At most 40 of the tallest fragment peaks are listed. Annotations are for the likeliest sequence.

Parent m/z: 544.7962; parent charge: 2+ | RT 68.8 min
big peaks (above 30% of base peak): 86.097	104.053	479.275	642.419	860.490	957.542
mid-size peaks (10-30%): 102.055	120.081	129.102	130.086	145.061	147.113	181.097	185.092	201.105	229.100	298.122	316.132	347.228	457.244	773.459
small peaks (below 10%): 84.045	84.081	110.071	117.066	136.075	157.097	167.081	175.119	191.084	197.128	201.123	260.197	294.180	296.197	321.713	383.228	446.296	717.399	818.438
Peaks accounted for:
ion	m/z
y1 +K	147.113
y2 +L	260.197
y3 +S	347.228
y4 +V	446.296
y6 +PV	642.419
y6^2	321.713
y7 +M	773.459
y8 +S	860.490
y9 +P	957.542
y9^2	479.275
b2 +MP	229.100
b3 +S	316.132
y1-H2O	129.102
y1-NH3	130.086
b3-H2O	298.122
a2	201.105
PS-CO internal	157.097
PS-H2O internal	167.081
PS internal	185.092
PV internal	197.128
SL internal	201.123
PVV internal	296.197
PVVS internal	383.228
immonium K-NH3	84.081
immonium L/I	86.097
immonium M	104.053
Possible peptides:
1. MPSMPVVSLK (99%)
Mods: none; Backbone bonds with an ion: 8 of 9; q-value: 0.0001; Neutral mass: 1087.578 Da

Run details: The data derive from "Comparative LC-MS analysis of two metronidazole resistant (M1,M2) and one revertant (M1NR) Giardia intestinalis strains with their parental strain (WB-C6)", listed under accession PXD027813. The sample was taken from Giardia lamblia ATCC 50803. Conditions of this sample: material: trophozoite cells; medium: TYI-S-33; strain: WB-C6; genotype: parental, metronidazole sensitive. Enzyme: trypsin. The spectra come from Q Exactive Plus, and fragmentation was by HCD.